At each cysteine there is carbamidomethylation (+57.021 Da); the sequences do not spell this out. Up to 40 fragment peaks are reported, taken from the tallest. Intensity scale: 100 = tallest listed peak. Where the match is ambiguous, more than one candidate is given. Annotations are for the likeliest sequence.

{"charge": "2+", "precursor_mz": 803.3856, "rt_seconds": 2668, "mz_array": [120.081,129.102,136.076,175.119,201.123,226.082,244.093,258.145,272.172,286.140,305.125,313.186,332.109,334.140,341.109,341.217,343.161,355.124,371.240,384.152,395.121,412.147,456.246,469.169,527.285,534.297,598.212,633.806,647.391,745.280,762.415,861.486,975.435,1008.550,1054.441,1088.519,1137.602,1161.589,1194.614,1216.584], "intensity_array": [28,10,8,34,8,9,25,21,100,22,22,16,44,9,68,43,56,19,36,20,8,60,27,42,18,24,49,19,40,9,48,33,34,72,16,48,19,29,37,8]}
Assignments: 175.119 = y1 | 272.172 = y2 | 371.240 = y3 | 647.391 = y5 | 762.415 = y6 | 861.486 = y7 | 1008.550 = y8 | 1137.602 = y9 | 1194.614 = y10 | 226.082 = b2 | 341.109 = b3 | 412.147 = b4 | 469.169 = b5 | 598.212 = b6 | 745.280 = b7 | 395.121 = b4-NH3 | 1054.441 = b10-H2O | 384.152 = a4 | 244.093 = DAG internal | 334.140 = GEF internal | 120.081 = immonium F | 136.076 = immonium Y
Possible identities:
1) [-17.0265]-QNDAGEFVDLYVPR, probability 90%
Modifications: cyclisation to pyroglutamate on the N-terminus
Calculated monoisotopic mass: 1604.7471 Da
Intensity explained: 62%
Protein's organism: Homo sapiens
Neutral mass: 1604.757 Da

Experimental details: Origin (species): Homo sapiens. Sample details: run type: fraction series; strain: Hep3B; material: cells; health: hepatocellular carcinoma; method: Q Exactive, data-dependent LC-MS/MS; fraction: fraction 3. Fragmentation mode: HCD.